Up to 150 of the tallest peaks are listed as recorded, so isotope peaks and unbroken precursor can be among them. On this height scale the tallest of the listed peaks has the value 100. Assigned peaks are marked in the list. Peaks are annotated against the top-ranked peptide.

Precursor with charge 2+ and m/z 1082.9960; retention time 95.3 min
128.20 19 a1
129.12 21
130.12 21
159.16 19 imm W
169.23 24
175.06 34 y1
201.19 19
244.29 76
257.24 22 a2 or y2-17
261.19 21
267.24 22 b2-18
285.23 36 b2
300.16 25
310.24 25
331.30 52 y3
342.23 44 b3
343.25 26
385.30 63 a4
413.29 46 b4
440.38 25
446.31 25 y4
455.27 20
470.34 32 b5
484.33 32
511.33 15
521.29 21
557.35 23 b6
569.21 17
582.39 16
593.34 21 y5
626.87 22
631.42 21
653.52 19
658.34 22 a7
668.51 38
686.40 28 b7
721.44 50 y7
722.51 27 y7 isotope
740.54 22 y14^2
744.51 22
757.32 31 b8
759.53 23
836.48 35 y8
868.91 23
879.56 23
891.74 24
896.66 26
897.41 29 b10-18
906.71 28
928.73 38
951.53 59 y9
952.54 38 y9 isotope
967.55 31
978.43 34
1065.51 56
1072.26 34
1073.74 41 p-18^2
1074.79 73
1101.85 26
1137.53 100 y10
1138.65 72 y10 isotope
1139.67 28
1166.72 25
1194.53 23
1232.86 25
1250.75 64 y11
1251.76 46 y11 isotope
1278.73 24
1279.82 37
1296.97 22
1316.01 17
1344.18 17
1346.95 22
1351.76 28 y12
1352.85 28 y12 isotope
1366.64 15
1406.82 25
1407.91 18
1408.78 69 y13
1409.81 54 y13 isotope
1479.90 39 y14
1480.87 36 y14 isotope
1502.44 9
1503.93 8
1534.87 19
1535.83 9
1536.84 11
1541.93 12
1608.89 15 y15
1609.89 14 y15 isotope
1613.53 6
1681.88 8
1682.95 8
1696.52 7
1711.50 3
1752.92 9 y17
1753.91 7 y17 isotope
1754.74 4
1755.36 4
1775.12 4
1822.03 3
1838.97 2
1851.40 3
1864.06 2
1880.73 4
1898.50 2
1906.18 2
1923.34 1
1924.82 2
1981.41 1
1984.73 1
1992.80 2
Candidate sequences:
  [Acetyl]-LEGAGSEAGTLWDDGAFDGVR (strong)
Elemental formula: C93H137N25O35; Error: +3.0 ppm; Matched intensity: 50%; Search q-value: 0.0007; Residues whose order the peaks leave open: L1-E2, G15-A16, G19-V20

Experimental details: Sample source (organism): Arabidopsis thaliana. The digest was prepared with trypsin. The mass spectrometer used for acquisition was Orbitrap Fusion. Fragment tolerance: 0.5 m/z.